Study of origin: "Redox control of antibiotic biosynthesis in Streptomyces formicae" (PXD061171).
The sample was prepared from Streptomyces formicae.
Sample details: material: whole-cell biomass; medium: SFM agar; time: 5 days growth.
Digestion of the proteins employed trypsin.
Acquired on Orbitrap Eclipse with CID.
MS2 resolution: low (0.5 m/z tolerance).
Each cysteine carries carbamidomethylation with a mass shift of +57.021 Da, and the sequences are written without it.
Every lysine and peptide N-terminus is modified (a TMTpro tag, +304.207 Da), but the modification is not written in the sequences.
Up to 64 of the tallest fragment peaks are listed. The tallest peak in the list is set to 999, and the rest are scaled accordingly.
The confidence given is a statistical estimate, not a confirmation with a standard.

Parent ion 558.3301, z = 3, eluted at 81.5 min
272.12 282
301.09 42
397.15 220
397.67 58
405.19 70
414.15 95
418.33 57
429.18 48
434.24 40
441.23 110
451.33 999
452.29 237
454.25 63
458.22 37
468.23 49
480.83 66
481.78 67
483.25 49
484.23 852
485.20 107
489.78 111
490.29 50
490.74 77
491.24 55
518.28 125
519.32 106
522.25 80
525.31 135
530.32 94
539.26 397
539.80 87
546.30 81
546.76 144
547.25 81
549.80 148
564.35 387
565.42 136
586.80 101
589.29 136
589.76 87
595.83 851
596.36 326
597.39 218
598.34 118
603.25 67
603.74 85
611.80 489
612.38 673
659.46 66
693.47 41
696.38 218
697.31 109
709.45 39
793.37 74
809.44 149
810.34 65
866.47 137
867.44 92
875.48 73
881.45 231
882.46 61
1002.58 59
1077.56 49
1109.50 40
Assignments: 397.67 b5++; 434.24 y1-NH3; 441.23 b6++; 451.33 y1; 481.78 b7-H2O++; 525.31 y7++; 546.30 y2-H2O or b8-H2O++; 564.35 y2; 565.42 y2 isotope; 596.36 a3; 611.80 b9++ or y9++; 693.47 y3; 709.45 a4; 881.45 b6; 882.46 b6 isotope; 1109.50 b8
ID: FGDIGSVELK, strong, 95%
Modifications: only the fixed ones; Molecular formula: C64[13C]14H127N13[15N]4O22; Explained intensity: 31%; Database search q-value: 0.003; Protein: Peptidase S8 and S53, subtilisin, kexin, sedolisin (KY5_6385, A0A291QIX2); Protein positions: 1073-1082; Protein's organism: Streptomyces formicae; Measured neutral mass: 1671.968 Da; Termini: one end was not made by the enzyme